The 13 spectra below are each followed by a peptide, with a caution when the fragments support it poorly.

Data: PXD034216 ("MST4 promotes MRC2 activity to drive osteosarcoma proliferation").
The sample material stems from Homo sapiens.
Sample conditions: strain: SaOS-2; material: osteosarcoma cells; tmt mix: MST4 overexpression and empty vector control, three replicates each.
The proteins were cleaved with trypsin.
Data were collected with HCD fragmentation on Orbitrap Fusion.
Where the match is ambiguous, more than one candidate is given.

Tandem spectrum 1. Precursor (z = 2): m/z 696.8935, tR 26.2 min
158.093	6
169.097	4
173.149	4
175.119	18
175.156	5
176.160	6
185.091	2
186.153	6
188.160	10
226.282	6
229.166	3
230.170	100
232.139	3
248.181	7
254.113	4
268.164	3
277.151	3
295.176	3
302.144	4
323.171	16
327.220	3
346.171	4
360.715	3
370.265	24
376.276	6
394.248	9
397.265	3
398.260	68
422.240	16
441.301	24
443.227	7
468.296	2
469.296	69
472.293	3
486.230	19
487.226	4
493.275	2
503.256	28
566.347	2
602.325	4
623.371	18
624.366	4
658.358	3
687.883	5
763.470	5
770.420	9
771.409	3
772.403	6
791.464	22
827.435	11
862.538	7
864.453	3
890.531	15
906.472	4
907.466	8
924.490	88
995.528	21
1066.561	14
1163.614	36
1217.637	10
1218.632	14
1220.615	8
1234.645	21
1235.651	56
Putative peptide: [TMT6plex]-PAAPGPAVPSSGR
Chance of being right: 99%
Competing matches: none
Modified residues: a TMT 6/10/11-plex tag on the N-terminus
Formula: C58[13C]4H102N17[15N]O18
Source protein: Microtubule cross-linking factor 1 (MTCL1, Q9Y4B5)
Measured neutral mass: 1391.772 Da
Peak assignments:
y(1)-NH3	158.093
internal AP	169.097
y(1)	175.119
internal PS	185.091
intact tag	230.170
y(2)	232.139
internal PAV	268.164
y(3)-NH3	302.144
internal APGP	323.171
b(1)	327.220
a(2)	370.265
b(2)	398.260
internal PGPAV	422.240
a(3)	441.301
b(3)	469.296
y(5)-NH3	486.230
y(5)	503.256
b(4)	566.347
y(6)	602.325
b(5)	623.371
p-H2O^2	687.883
a(7)	763.470
y(8)	770.420
b(7)	791.464
y(9)	827.435
a(8)	862.538
b(8)	890.531
y(10)-H2O	906.472
y(10)-NH3	907.466
y(10)	924.490
y(11)	995.528
y(12)	1066.561

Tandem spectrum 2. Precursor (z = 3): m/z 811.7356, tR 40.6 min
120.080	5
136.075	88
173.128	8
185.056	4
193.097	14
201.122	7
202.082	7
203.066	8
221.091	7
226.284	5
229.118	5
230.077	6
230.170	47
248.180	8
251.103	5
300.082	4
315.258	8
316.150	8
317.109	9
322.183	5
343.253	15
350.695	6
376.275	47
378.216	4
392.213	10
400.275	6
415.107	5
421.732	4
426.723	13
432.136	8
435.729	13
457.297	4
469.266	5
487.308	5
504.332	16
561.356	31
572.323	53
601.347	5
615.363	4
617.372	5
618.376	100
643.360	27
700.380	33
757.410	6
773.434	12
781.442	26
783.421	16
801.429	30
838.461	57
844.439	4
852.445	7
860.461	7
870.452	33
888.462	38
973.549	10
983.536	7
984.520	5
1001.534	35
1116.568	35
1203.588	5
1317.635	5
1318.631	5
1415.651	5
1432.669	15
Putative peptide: [TMT6plex]-IGGDAGTSLN[Deamidated]SNDYGYGGQK[TMT6plex]
Chance of being right: 50%
Competing matches: [TMT6plex]-IGGDAGTSLNSN[Deamidated]DYGYGGQK[TMT6plex] (45%)
Source protein: Far upstream element-binding protein 1 (FUBP1, Q96AE4)
Measured neutral mass: 2432.185 Da
Peak assignments, assuming the first:
imm. Y	136.075
internal SL-CO	173.128
internal N[Deamidated]S-H2O	185.056
internal YG-CO	193.097
internal SL	201.122
internal SN	202.082
internal N[Deamidated]S	203.066
internal YG	221.091
internal LN[Deamidated]	229.118
internal ND	230.077
intact tag	230.170
a(1)	315.258
internal SLN[Deamidated]	316.150
internal N[Deamidated]SN	317.109
b(1)	343.253
y(1)	376.275
b(2)	400.275
internal N[Deamidated]SND	432.136
b(3)	457.297
y(2)-NH3	487.308
y(2)	504.332
y(3)	561.356
b(4)	572.323
y(4)-NH3	601.347
a(5)	615.363
y(4)	618.376
b(5)	643.360
b(6)	700.380
a(7)	773.434
y(5)	781.442
b(7)-H2O	783.421
b(7)	801.429
y(6)	838.461
a(8)	860.461
b(8)-H2O	870.452
b(8)	888.462
b(9)-H2O	983.536
b(10)	1116.568
b(12)	1317.635
b(12) 13C	1318.631
b(13)-NH3	1415.651
b(13)	1432.669

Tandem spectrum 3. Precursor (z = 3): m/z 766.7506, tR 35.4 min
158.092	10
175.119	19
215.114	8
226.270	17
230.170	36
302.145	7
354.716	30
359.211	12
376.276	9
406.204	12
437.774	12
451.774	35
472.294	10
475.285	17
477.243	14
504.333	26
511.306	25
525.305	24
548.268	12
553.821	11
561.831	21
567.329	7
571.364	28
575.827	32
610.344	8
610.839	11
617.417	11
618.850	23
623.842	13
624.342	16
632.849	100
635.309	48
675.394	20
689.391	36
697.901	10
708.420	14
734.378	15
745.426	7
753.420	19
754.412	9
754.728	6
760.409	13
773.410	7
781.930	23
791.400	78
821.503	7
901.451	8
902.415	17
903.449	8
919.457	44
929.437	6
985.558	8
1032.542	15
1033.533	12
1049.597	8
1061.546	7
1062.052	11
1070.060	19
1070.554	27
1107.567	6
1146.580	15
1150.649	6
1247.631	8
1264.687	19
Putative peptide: [TMT6plex]-EK[TMT6plex]GEFTNLQGVSAASSGR with an M+2 precursor
Chance of being right: 99%
Competing matches: none
Modified residues: a TMT 6/10/11-plex tag on the N-terminus and a TMT 6/10/11-plex tag on K2
Formula: C92[13C]8H164N26[15N]2O33
Source protein: Tripartite motif-containing protein 3 (TRIM3, O75382)
Measured neutral mass: 2297.230 Da (M+2 peak)
Peak assignments:
y(1)-NH3	158.092
y(1)	175.119
y(2)-NH3	215.114
intact tag	230.170
y(3)-NH3	302.145
b(1)	359.211
y(4)	406.204
b(4)^2	451.774
y(5)	477.243
b(5)^2	525.305
b(6)^2	575.827
b(7)-H2O^2	623.842
b(7)-NH3^2	624.342
b(7)^2	632.849
y(7)	635.309
b(8)^2	689.391
y(8)	734.378
b(9)^2	753.420
p-NH3^3	760.409
b(10)^2	781.930
y(9)	791.400
y(10)-H2O	901.451
y(10)	919.457
y(11)	1032.542
b(5)	1049.597
y(12)	1146.580
b(6)	1150.649
y(13)	1247.631
b(7)	1264.687

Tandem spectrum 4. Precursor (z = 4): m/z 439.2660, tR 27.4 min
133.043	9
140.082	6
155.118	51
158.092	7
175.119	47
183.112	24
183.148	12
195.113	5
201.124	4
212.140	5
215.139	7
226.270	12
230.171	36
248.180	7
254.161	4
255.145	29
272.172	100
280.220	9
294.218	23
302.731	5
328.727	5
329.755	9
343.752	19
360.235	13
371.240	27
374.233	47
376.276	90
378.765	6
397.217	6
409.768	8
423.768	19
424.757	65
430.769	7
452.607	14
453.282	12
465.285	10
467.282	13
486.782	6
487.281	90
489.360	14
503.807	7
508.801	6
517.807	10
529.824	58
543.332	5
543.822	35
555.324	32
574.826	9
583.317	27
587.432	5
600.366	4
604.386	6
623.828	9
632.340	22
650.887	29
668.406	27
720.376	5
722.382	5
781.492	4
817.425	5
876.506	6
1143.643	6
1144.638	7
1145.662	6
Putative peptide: [TMT6plex]-K[TMT6plex]VC[Carbamidomethyl]STNDLK[TMT6plex] with an M+2 precursor
Chance of being right: 99%
Competing matches: none
Modified residues: a TMT 6/10/11-plex tag on the N-terminus, a TMT 6/10/11-plex tag on K1, carbamidomethylation on C3 and a TMT 6/10/11-plex tag on K9
Formula: C67[13C]12H137N16[15N]3O22S
Source protein: Poly [ADP-ribose] polymerase 1 (PARP1, P09874)
Measured neutral mass: 1753.035 Da (M+2 peak)
Peak assignments:
imm. C(cam)	133.043
intact tag	230.171
b(1)^2	294.218
b(2)^2	343.752
y(1)	376.276
b(3)^2	423.768
b(4)^2	467.282
y(2)	489.360
b(5)-H2O^2	508.801
b(5)^2	517.807
b(6)^2	574.826
b(1)	587.432
y(3)	604.386
b(7)-NH3^2	623.828
b(7)^2	632.340

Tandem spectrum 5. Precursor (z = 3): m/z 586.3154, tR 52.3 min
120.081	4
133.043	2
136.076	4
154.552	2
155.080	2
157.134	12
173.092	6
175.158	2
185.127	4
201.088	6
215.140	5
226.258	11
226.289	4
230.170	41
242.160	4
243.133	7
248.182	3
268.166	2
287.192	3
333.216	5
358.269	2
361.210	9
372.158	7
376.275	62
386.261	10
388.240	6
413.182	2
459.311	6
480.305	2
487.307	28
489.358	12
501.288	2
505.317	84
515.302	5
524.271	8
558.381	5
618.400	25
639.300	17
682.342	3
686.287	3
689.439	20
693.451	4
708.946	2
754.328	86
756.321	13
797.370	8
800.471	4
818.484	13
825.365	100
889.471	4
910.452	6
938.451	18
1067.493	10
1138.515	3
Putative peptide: [TMT6plex]-MYDDAIEAIEK[TMT6plex] with an M+1 precursor
Chance of being right: 99%
Competing matches: none
Modified residues: a TMT 6/10/11-plex tag on the N-terminus and a TMT 6/10/11-plex tag on K11
Formula: C72[13C]8H128N14[15N]2O25S
Source protein: Mannosyl-oligosaccharide 1,2-alpha-mannosidase IB (MAN1A2, O60476)
Measured neutral mass: 1755.924 Da (M+1 peak)
Peak assignments:
imm. Y	136.076
internal AI-CO	157.134
internal EA-CO	173.092
internal AI	185.127
internal EA	201.088
internal IE-CO	215.140
intact tag	230.170
internal IE	243.133
a(1)	333.216
b(1)	361.210
y(1)	376.275
y(2)-H2O	487.307
y(2)	505.317
b(2)	524.271
y(3)	618.400
b(3)	639.300
y(4)	689.439
b(4)	754.328
a(5)	797.370
y(5)-H2O	800.471
y(5)	818.484
b(5)	825.365
a(6)	910.452
b(6)	938.451
b(7)	1067.493

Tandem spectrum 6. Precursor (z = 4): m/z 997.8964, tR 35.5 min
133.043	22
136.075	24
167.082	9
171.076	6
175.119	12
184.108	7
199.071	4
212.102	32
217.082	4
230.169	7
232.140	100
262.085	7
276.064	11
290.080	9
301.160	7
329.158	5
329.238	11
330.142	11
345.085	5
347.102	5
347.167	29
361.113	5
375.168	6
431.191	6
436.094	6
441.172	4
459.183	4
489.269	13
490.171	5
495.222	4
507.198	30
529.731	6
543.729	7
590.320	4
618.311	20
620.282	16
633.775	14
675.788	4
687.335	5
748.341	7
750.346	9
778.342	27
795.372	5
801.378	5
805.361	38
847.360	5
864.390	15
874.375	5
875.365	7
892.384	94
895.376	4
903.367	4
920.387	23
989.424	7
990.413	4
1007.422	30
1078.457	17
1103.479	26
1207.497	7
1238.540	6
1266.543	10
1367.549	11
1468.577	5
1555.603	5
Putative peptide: [TMT6plex]-VC[Carbamidomethyl]EC[Carbamidomethyl]NPNYTGSAC[Carbamidomethyl]DC[Carbamidomethyl]SLDTSTC[Carbamidomethyl]EASNGQIC[Carbamidomethyl]N[Deamidated]GR with an M+1 precursor
Chance of being right: 90%
Competing matches: none
Modified residues: a TMT 6/10/11-plex tag on the N-terminus, carbamidomethylation on C2, carbamidomethylation on C4, carbamidomethylation on C13, carbamidomethylation on C15, carbamidomethylation on C22, carbamidomethylation on C30 and deamidation on N31
Formula: C150[13C]4H244N47[15N]O64S6
Source protein: Integrin beta-1 (ITGB1, P05556)
Measured neutral mass: 3987.556 Da (M+1 peak)
Peak assignments:
imm. C(cam)	133.043
imm. Y	136.075
y(1)	175.119
internal NP-CO	184.108
internal DT-H2O	199.071
internal NP	212.102
internal DT	217.082
intact tag	230.169
y(2)	232.140
internal TC[Carbamidomethyl]	262.085
internal C[Carbamidomethyl]D	276.064
internal C[Carbamidomethyl]E	290.080
y(3)-H2O	329.158
b(1)	329.238
y(3)-NH3	330.142
internal AC[Carbamidomethyl]D	347.102
y(3)	347.167
internal PNY	375.168
internal C[Carbamidomethyl]DC[Carbamidomethyl]	436.094
b(2)	489.269
y(4)-NH3	490.171
y(4)	507.198
a(3)	590.320
b(3)	618.311
y(5)	620.282
y(6)	748.341
a(4)	750.346
b(4)	778.342
y(7)	805.361
a(5)	864.390
b(5)-H2O	874.375
b(5)-NH3	875.365
b(5)	892.384
b(7)	1103.479
a(8)	1238.540
b(8)	1266.543

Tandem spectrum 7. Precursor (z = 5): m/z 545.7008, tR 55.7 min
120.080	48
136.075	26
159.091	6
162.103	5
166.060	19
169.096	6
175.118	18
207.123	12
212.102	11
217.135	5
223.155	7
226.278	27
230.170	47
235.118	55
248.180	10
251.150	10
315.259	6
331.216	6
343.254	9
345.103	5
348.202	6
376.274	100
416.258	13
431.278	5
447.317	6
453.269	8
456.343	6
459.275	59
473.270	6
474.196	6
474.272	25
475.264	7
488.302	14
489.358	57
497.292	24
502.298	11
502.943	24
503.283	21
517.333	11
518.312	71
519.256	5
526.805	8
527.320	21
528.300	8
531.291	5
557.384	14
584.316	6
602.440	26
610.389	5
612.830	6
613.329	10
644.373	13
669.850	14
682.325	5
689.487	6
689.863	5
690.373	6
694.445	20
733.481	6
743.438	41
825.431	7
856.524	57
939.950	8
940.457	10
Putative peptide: [TMT6plex]-IITHPNFN[Ammonia-loss]GNTLDNDIMLIK[TMT6plex]
Chance of being right: 30%
Competing matches: [TMT6plex]-IITHPNFNGN[Ammonia-loss]TLDNDIMLIK[TMT6plex] (30%); [TMT6plex]-IITHPNFNGNTLDN[Ammonia-loss]DIMLIK[TMT6plex] (10%); other (30%)
Measured neutral mass: 2723.468 Da
Peak assignments, assuming the first:
imm. F	120.080
intact tag	230.170
a(1)	315.259
b(1)	343.254
internal DND	345.103
y(1)	376.274
b(6)^2	453.269
b(2)	456.343
y(2)	489.358
b(7)^2	526.805
b(3)	557.384
y(3)	602.440
b(4)	694.445
y(4)	733.481
b(13)^2	825.431
b(15)^2	939.950
b(15)^2 13C	940.457

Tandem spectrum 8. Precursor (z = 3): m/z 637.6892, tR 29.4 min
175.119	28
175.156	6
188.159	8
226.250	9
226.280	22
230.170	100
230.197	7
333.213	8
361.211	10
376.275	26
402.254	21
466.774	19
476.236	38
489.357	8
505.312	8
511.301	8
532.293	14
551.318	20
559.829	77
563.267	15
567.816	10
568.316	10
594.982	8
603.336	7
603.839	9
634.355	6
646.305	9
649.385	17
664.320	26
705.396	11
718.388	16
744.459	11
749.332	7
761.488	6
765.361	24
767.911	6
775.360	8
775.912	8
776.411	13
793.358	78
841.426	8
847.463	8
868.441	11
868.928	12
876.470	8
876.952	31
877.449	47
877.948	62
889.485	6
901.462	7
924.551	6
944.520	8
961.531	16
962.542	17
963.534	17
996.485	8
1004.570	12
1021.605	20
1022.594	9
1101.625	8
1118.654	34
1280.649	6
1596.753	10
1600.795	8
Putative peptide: [TMT6plex]-TK[TMT6plex]DEMAAAEEK[TMT6plex] with an M+1 precursor
Chance of being right: 90%
Competing matches: none
Modified residues: a TMT 6/10/11-plex tag on the N-terminus, a TMT 6/10/11-plex tag on K2 and a TMT 6/10/11-plex tag on K11
Formula: C73[13C]12H143N16[15N]3O27S
Source protein: E3 ubiquitin-protein ligase RNF213 (RNF213, Q63HN8)
Measured neutral mass: 1910.046 Da (M+1 peak)
Peak assignments:
intact tag	230.170
y(1)	376.275
b(3)^2	402.254
b(4)^2	466.774
y(2)	505.312
b(5)^2	532.293
b(6)^2	567.816
b(6)^2 13C	568.316
b(7)^2	603.336
b(7)^2 13C	603.839
y(3)	634.355
y(4)	705.396
y(6)	847.463

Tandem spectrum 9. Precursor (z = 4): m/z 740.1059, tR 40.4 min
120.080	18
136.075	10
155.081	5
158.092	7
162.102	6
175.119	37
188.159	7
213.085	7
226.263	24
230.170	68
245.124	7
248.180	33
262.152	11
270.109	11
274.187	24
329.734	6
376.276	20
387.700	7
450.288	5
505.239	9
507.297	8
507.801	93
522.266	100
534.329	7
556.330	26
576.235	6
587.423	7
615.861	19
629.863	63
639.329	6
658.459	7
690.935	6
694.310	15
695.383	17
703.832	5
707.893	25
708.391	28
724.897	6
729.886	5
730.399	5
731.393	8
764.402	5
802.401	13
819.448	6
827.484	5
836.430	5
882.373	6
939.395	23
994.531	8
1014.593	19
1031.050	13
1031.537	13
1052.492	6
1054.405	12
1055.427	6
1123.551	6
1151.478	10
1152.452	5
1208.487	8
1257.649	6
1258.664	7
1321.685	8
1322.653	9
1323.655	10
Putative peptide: [TMT6plex]-K[TMT6plex]APGSDPFMSSGQGPN[Deamidated]GGMGDPYSR with an M+1 precursor
Chance of being right: 90%
Competing matches: none
Modified residues: a TMT 6/10/11-plex tag on the N-terminus, a TMT 6/10/11-plex tag on K1 and deamidation on N16
Formula: C120[13C]8H196N32[15N]2O42S2
Source protein: AT-rich interactive domain-containing protein 1A (ARID1A, O14497)
Measured neutral mass: 2956.394 Da (M+1 peak)
Peak assignments:
imm. F	120.080
imm. Y	136.075
internal PG	155.081
y(1)-NH3	158.092
y(1)	175.119
internal DP	213.085
intact tag	230.170
y(2)-NH3	245.124
y(2)	262.152
internal GPN[Deamidated]	270.109
b(2)^2	329.734
b(5)^2	450.288
y(4)-NH3	505.239
b(6)^2	507.801
y(4)	522.266
b(7)^2	556.330
y(11)^2	576.235
b(1)	587.423
b(8)^2	629.863
b(2)	658.459
y(6)	694.310
b(9)^2	695.383
b(10)-H2O^2	729.886
b(10)-NH3^2	730.399
b(12)-NH3^2	802.401
y(8)	882.373
y(9)	939.395
b(6)	1014.593
y(10)	1054.405
b(19)-NH3^2	1123.551
y(11)	1151.478
y(12)	1208.487

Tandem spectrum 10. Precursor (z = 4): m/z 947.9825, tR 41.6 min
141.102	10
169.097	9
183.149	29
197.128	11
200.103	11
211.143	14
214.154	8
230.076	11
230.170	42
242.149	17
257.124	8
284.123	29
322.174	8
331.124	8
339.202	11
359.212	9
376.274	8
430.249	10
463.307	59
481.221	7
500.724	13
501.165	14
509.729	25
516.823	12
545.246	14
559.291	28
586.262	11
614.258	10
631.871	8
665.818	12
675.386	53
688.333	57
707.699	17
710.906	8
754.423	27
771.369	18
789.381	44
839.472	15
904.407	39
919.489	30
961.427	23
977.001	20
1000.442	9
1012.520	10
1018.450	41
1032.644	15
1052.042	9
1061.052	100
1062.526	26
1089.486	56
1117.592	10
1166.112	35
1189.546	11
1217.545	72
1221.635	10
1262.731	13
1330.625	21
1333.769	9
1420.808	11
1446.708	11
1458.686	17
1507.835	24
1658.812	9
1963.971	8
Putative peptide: [TMT6plex]-EAEETN[Deamidated]GGAQIQPLPADC[Carbamidomethyl]GISSATEK[TMT6plex]PDSK[TMT6plex]
Chance of being right: 99%
Competing matches: none
Modified residues: a TMT 6/10/11-plex tag on the N-terminus, deamidation on N6, carbamidomethylation on C18, a TMT 6/10/11-plex tag on K26 and a TMT 6/10/11-plex tag on K30
Formula: C151[13C]12H265N38[15N]3O59S
Source protein: ERBB receptor feedback inhibitor 1 (ERRFI1, Q9UJM3)
Measured neutral mass: 3787.901 Da
Peak assignments:
internal PA-CO	141.102
internal PA	169.097
internal PL-CO	183.149
internal AQ	200.103
internal PL	211.143
internal QI-CO	214.154
internal N[Deamidated]GG	230.076
intact tag	230.170
internal QI	242.149
internal GAQ	257.124
internal PAD	284.123
internal TN[Deamidated]GG	331.124
internal IQP	339.202
b(1)	359.212
y(1)	376.274
b(2)	430.249
y(2)	463.307
y(5)^2	516.823
b(3)	559.291
internal PADC[Carbamidomethyl]GI	614.258
y(7)^2	631.871
y(4)	675.386
b(4)	688.333
y(16)^3	707.699
y(9)^2	710.906
y(10)^2	754.423
b(5)-H2O	771.369
b(5)	789.381
y(12)^2	839.472
b(6)	904.407
y(13)^2	919.489
b(7)	961.427
y(14)^2	977.001
b(8)-H2O	1000.442
y(15)^2	1012.520
b(8)	1018.450
y(5)	1032.644
y(16)-H2O^2	1052.042
y(16)^2	1061.052
b(9)	1089.486
y(17)^2	1117.592
y(18)^2	1166.112
a(10)	1189.546
b(10)	1217.545
y(19)-NH3^2	1221.635
y(7)	1262.731
b(11)	1330.625
y(8)	1333.769
y(9)	1420.808
b(12)	1458.686
y(10)	1507.835

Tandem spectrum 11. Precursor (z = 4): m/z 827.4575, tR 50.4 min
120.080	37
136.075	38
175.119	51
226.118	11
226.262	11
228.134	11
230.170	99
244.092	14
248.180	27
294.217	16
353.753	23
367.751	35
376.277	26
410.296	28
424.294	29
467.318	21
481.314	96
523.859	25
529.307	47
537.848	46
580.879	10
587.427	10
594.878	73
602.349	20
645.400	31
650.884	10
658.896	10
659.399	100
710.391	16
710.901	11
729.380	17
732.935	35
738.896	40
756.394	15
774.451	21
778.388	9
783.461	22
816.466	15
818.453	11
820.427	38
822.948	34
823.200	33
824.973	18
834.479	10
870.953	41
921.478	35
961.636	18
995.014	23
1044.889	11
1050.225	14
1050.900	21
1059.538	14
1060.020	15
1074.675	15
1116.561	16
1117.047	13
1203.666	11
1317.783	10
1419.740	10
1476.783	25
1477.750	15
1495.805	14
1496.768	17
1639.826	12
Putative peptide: [TMT6plex]-K[TMT6plex]FINLNEFTTYGSEESTK[TMT6plex]PASVR with an M+1 precursor
Chance of being right: 99%
Competing matches: none
Modified residues: a TMT 6/10/11-plex tag on the N-terminus, a TMT 6/10/11-plex tag on K1 and a TMT 6/10/11-plex tag on K18
Formula: C140[13C]12H240N33[15N]3O45
Source protein: Mediator of RNA polymerase II transcription subunit 24 (MED24, O75448)
Measured neutral mass: 3305.801 Da (M+1 peak)
Peak assignments:
imm. F	120.080
imm. Y	136.075
y(1)	175.119
internal IN	228.134
intact tag	230.170
internal NE	244.092
b(1)^2	294.217
b(2)^2	367.751
b(3)^2	424.294
b(4)^2	481.314
y(5)	529.307
b(5)^2	537.848
b(1)	587.427
b(6)^2	594.878
y(9)^2	602.349
b(7)-NH3^2	650.884
b(7)^2	659.399
y(11)^2	710.391
b(8)^2	732.935
y(12)^2	738.896
b(9)-H2O^2	774.451
b(9)^2	783.461
y(13)^2	820.427
p-NH3^4	822.948
p-NH3^4 13C	823.200
b(10)-H2O^2	824.973
y(14)^2	870.953
y(15)^2	921.478
b(4)	961.636
y(16)^2	995.014
y(17)^2	1059.538
b(15)^2	1116.561
y(9)	1203.666
b(7)	1317.783
y(11)	1419.740
y(12)	1476.783
y(13)	1639.826

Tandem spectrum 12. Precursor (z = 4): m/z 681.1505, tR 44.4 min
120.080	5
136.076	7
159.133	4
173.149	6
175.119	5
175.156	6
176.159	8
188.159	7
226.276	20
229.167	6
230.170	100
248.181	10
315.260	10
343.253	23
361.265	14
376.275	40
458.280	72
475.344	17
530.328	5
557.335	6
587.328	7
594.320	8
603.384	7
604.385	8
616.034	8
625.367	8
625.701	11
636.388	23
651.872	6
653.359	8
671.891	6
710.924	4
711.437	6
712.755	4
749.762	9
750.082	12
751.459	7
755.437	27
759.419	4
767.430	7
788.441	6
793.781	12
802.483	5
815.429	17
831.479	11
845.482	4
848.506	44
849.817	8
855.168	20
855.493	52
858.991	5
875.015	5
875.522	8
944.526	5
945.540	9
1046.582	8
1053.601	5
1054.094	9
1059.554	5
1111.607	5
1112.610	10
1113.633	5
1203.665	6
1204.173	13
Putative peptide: [TMT6plex]-LN[Deamidated]EIDK[TMT6plex]ESQK[TMT6plex]PFEVK[TMT6plex]
Chance of being right: 99%
Competing matches: none
Modified residues: a TMT 6/10/11-plex tag on the N-terminus, deamidation on N2, a TMT 6/10/11-plex tag on K6, a TMT 6/10/11-plex tag on K10 and a TMT 6/10/11-plex tag on K15
Formula: C112[13C]16H209N23[15N]4O36
Source protein: Isoform 2 of NADH dehydrogenase [ubiquinone] flavoprotein 3, mitochondrial (NDUFV3, P56181-2)
Measured neutral mass: 2720.573 Da
Peak assignments:
imm. F	120.080
intact tag	230.170
a(1)	315.260
b(1)	343.253
y(1)	376.275
b(2)	458.280
y(2)	475.344
b(3)	587.328
y(6)^2	603.384
y(3)	604.385
b(10)^3	625.367
b(10)^3 13C	625.701
y(10)^3	636.388
y(8)^2	710.924
b(13)^3	749.762
y(4)	751.459
y(13)^3	755.437
y(14)^3	793.781
b(5)	815.429
y(5)-NH3	831.479
y(5)	848.506

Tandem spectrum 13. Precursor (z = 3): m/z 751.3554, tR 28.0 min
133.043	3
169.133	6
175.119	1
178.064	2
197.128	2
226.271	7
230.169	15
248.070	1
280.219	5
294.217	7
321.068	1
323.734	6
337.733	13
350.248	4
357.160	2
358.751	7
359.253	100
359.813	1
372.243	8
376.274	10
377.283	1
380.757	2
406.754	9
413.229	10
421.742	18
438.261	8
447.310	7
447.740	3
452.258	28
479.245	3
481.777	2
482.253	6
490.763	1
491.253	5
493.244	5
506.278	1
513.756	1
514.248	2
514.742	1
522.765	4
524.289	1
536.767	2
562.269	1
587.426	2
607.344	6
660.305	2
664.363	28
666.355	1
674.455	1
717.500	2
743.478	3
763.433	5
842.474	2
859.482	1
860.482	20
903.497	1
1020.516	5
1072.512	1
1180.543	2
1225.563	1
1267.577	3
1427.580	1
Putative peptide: [TMT6plex]-K[TMT6plex]SC[Trioxidation]C[Carbamidomethyl]SC[Carbamidomethyl]C[Carbamidomethyl]PVGC[Carbamidomethyl]AK[TMT6plex]
Chance of being right: 90%
Competing matches: none
Modified residues: a TMT 6/10/11-plex tag on the N-terminus, a TMT 6/10/11-plex tag on K1, trioxidation on C3, carbamidomethylation on C4, carbamidomethylation on C6, carbamidomethylation on C7, carbamidomethylation on C11 and a TMT 6/10/11-plex tag on K13
Formula: C80[13C]12H157N22[15N]3O29S5
Measured neutral mass: 2251.044 Da
Peak assignments:
imm. C(cam)	133.043
internal PV-CO	169.133
internal PV	197.128
intact tag	230.169
internal C[Carbamidomethyl]S	248.070
b(1)^2	294.217
internal C[Carbamidomethyl]C[Carbamidomethyl]	321.068
b(2)^2	337.733
internal C[Carbamidomethyl]PV	357.160
y(1)	376.274
b(3)^2	413.229
y(2)	447.310
b(4)^2	493.244
b(1)	587.426
y(3)	607.344
y(4)	664.363
b(2)	674.455
y(5)	763.433
y(6)	860.482
y(7)	1020.516
b(5)	1072.512
y(8)	1180.543
y(9)	1267.577